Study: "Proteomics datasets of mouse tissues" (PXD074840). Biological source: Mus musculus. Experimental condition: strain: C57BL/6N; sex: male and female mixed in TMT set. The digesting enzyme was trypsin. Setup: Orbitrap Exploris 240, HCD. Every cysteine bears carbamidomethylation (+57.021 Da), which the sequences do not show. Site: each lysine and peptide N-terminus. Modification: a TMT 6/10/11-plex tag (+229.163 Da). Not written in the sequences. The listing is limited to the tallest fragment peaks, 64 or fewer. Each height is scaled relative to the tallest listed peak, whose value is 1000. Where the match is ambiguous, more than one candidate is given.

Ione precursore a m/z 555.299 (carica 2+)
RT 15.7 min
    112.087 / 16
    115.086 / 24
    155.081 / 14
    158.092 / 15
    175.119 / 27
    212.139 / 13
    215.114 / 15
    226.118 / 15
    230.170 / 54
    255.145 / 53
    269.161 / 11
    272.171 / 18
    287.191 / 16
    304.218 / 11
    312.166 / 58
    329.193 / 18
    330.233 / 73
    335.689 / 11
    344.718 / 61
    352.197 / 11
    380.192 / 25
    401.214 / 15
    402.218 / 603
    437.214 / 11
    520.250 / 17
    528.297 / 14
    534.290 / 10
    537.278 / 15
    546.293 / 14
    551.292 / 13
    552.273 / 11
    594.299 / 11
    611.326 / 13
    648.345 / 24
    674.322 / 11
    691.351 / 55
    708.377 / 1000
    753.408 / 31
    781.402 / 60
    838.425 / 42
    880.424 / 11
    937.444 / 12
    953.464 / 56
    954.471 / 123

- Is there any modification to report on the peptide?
  Negative.

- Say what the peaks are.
  175.119  y1
272.171  y2
329.193  y3
611.326  y6
708.377  y7
287.191  b1
402.218  b2
781.402  b6
838.425  b7
158.092  y1-NH3
255.145  y2-NH3
312.166  y3-NH3
537.278  y5-NH3
594.299  y6-NH3
691.351  y7-NH3
753.408  a6
546.293  p-H2O^2+
155.081  PG internal
226.118  PQ internal
380.192  PGPQ internal
437.214  PGPQG internal
112.087  immonium R-NH3
230.170  whole tag

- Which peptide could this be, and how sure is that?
  - GDPGPQGPR: near certain, 99%